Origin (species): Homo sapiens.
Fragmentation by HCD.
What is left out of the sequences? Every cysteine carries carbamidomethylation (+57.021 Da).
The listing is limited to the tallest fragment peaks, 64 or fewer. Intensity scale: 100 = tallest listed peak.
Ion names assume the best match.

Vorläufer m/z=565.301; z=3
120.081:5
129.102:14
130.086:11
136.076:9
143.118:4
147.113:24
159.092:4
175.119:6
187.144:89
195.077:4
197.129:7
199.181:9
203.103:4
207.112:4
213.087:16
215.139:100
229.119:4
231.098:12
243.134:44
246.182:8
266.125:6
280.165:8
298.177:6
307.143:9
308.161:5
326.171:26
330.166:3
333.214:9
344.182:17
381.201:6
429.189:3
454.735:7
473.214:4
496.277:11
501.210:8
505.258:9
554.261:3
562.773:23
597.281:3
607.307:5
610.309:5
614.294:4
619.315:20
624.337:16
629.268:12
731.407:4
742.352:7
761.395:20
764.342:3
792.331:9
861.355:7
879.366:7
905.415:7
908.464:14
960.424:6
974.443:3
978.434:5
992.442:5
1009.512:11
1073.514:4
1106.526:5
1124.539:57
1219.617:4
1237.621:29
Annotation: imm(F) 120.081, y(1)-H2O 129.102, y(1)-NH3 130.086, imm(Y) 136.076, y(1) 147.113, int. ET-CO 203.103, int. ET-H2O 213.087, a(2) 215.139, int. IN(deam) 229.119, int. ET 231.098, b(2) 243.134, y(2) 246.182, int. HQ 266.125, b(3)-H2O 326.171, int. IN(deam)T 330.166, y(3) 333.214, b(3) 344.182, y(6) 2+ 381.201, int. HQY 429.189, y(7) 2+ 454.735, y(4) 496.277, int. N(deam)TFH 501.210, y(8) 2+ 505.258, y(9)-NH3 2+ 554.261, y(9) 2+ 562.773, y(5)-NH3 607.307, y(10)-H2O 2+ 610.309, y(10) 2+ 619.315, y(5) 624.337, y(6) 761.395, y(7) 908.464, y(8) 1009.512, y(9)-H2O 1106.526, y(9) 1124.539, y(10)-H2O 1219.617, y(10) 1237.621
Candidate sequences: {"IETIIN(deam)TFHQYSVK": "near certain"}
Modified residues: deamidation on N6
Calculated mass: 1692.8723 Da
Backbone bonds with an ion: 12 of 13
Protein match: Protein S100-A9 (S100A9, P06702)
Protein positions: 12-25
Taxon: Homo sapiens
Residues the ladder does not order: I1-E2